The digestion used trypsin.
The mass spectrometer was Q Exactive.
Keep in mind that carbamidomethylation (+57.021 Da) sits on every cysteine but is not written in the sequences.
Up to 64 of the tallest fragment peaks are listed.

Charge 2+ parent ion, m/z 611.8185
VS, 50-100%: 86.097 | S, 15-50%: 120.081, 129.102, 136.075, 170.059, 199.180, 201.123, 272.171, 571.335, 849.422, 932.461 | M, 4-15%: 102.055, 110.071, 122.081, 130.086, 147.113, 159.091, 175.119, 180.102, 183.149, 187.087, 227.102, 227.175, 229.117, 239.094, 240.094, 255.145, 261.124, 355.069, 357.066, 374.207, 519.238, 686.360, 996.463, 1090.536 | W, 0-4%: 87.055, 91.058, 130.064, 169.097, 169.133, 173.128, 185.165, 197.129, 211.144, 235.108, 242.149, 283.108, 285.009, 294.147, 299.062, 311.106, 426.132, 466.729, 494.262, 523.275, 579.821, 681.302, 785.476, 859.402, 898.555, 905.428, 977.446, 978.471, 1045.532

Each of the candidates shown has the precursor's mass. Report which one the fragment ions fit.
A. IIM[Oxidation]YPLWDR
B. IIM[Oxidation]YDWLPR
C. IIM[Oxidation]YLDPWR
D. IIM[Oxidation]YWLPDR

Select B (IIM[Oxidation]YDWLPR). Totals of matched b and y ions: 6 for A, 8 for B, 6 for C and 6 for D.

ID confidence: 0.99
Explained peaks: 86.097: Imm-L/I; 136.075: Imm-Y; 159.091: Imm-W; 175.119: y1; 183.149: internal LP-CO; 199.180: a2; 211.144: internal LP; 227.175: b2; 255.145: y2-NH3; 261.124: internal IM[Oxidation]; 272.171: y2; 283.108: internal M[Oxidation]Y-CO; 311.106: internal M[Oxidation]Y; 374.207: b3; 426.132: internal M[Oxidation]YD; 571.335: y4; 579.821: p-CH4SO++; 686.360: y5; 849.422: y6; 932.461: y7-CH4SO; 996.463: y7